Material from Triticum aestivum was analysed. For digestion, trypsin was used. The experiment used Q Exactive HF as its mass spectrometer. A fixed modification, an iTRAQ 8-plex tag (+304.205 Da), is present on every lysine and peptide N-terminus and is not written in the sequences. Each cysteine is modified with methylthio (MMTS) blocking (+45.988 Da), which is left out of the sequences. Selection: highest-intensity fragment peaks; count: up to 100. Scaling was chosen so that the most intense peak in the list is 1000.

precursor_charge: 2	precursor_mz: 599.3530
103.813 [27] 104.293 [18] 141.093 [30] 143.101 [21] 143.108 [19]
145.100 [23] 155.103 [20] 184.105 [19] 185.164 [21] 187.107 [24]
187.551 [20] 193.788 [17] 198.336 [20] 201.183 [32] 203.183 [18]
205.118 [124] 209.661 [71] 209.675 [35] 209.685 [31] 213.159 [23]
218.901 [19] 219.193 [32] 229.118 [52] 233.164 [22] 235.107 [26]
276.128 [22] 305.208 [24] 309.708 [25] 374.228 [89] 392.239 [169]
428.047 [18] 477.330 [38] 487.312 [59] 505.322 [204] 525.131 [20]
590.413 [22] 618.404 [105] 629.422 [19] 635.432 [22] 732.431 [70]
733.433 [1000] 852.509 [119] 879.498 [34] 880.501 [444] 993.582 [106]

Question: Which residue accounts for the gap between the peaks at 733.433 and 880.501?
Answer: The step is 147.068; phenylalanine (F) has residue mass 147.068 and matches it.

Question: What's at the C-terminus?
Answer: Serine, i.e. S.

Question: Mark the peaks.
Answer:
185.164: internal-IV-CO
187.107: y2-H2O+
205.118: y2+
213.159: internal-IV
229.118: internal-LD
305.208: whole tag
392.239: b1+
477.330: a2+
487.312: b2-H2O+
505.322: b2+
590.413: a3+
618.404: b3+
733.433: b4+
852.509: a5+
880.501: b5+
993.582: b6+

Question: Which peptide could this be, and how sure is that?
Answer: SILDFIVS (very high)

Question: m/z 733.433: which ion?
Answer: Assignment for m/z 733.433: b4+, i.e. the first 4 residues (SILD), charge 1+.

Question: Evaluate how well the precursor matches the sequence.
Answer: With a calculated m/z of 599.3552, the error comes to -3.8 ppm.